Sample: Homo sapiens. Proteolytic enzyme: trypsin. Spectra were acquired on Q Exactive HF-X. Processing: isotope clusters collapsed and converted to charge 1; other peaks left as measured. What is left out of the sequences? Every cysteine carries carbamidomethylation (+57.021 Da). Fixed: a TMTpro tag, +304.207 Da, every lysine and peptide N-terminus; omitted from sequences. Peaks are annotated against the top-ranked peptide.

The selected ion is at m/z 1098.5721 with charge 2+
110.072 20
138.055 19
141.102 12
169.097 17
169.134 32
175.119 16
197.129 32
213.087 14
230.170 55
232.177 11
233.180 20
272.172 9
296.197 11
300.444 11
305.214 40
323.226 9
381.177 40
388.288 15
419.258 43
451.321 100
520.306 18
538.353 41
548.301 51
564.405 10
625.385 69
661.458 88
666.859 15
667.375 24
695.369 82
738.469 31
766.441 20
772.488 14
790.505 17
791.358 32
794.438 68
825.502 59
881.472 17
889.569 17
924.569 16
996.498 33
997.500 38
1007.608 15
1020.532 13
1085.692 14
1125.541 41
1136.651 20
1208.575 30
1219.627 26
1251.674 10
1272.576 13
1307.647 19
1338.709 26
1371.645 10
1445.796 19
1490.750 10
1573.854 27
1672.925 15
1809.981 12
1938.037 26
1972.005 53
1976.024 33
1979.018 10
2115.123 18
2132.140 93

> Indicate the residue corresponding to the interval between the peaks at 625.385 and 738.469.
Gap of 113.084 observed, consistent with residue mass 113.084 for leucine or isoleucine (L/I).

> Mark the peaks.
451.321 → y1
538.353 → y2
625.385 → y3
738.469 → y4
825.502 → y5
924.569 → y6
419.258 → b1
548.301 → b2
695.369 → b3
794.438 → b4
881.472 → b5
996.498 → b6
1125.541 → b7
1272.576 → b8
1371.645 → b9
1007.608 → y7-CH4SO
1136.651 → y8-CH4SO
1251.674 → y9-CH4SO
1338.709 → y10-CH4SO
1208.575 → b8-CH4SO
1307.647 → b9-CH4SO
520.306 → a2
667.375 → a3
766.441 → a4
305.214 → whole tag
997.500 → b6+i

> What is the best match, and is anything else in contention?
NEFVSDEM(ox)VSLSSK
Match confidence: 99%